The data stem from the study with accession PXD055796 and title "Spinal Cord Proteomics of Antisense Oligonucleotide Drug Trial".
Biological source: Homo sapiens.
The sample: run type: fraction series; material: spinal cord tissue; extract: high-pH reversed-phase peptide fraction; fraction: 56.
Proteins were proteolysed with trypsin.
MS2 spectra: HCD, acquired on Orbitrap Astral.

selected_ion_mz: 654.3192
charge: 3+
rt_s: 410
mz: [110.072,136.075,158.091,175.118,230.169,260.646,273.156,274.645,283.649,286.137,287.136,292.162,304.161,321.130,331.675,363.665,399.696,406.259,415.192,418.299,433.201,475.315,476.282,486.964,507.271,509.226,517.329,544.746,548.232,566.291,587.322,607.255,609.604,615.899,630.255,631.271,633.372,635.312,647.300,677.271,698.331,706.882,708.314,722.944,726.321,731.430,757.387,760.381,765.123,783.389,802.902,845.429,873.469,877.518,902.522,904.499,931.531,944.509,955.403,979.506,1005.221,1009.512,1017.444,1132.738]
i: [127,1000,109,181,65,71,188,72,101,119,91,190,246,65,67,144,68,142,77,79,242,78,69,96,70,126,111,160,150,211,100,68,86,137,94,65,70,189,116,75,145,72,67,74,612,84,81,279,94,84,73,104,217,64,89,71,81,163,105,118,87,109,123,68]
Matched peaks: 136.08 = Y immonium, 158.09 = y1-NH3, 175.12 = y1, 287.14 = y2-NH3, 304.16 = y2, 406.26 = b1, 415.19 = y3-H2O, 433.20 = y3, 548.23 = y4, 566.29 = b2, 647.30 = y5, 698.33 = y11^2+, 708.31 = b3-H2O, 726.32 = b3, 760.38 = y6, 873.47 = y7, 944.51 = y8, 1017.44 = b5
Candidate peptides:
  (tmtpro)-TC(cam)C(cam)YQALLVDEER, 0.99
Elemental formula: C76[13C]7H134N20[15N]2O28S2 | Monoisotopic mass: 1959.9355 Da | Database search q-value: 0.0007 | Protein match: Semaphorin-3B (SEMA3B, Q13214) | Position in protein: 52-64